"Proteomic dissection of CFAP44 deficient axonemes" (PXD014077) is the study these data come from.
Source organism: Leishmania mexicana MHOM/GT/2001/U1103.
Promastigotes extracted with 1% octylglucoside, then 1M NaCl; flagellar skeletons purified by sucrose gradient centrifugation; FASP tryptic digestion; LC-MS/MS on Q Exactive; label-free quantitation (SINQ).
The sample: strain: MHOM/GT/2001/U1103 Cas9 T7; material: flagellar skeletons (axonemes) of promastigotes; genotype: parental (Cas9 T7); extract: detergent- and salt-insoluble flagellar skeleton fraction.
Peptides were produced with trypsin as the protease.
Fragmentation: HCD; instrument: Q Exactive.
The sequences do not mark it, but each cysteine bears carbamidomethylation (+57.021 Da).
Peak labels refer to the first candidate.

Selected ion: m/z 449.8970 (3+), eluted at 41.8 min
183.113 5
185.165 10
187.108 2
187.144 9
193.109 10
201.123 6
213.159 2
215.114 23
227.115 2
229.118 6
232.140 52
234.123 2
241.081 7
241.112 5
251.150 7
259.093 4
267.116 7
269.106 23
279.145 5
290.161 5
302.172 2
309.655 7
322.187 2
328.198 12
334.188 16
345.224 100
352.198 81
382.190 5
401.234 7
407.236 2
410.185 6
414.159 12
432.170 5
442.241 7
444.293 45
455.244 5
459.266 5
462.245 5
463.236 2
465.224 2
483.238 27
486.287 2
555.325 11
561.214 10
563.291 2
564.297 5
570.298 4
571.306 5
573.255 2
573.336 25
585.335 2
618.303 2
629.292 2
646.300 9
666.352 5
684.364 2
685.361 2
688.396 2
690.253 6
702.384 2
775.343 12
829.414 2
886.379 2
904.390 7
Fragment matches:
- internal VI-28, 185.165
- a2, 187.144
- internal EV-28, 201.123
- internal VI, 213.159
- y2-17, 215.114
- internal EV, 229.118
- y2, 232.140
- internal EE-18, 241.081
- internal HM-28, 241.112
- internal IH, 251.150
- internal EE, 259.093
- internal HM, 269.106
- y3-17, 328.198
- b3-18, 334.188
- y3, 345.224
- b3, 352.198
- internal IHM, 382.190
- internal HMY, 432.170
- y4, 444.293
- a4, 455.244
- b4-18, 465.224
- b4, 483.238
- y5-18, 555.325
- internal HMYE, 561.214
- y5, 573.336
- a5, 618.303
- b5, 646.300
- y6-18, 684.364
- y6, 702.384
- b6, 775.343
- b7-18, 886.379
- b7, 904.390
Call: TIHMYEEVIGR, 99%
Chemical formula: C59H94N16O18S; Precursor error: +2.9 ppm; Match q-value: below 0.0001; Measured neutral mass: 1346.669 Da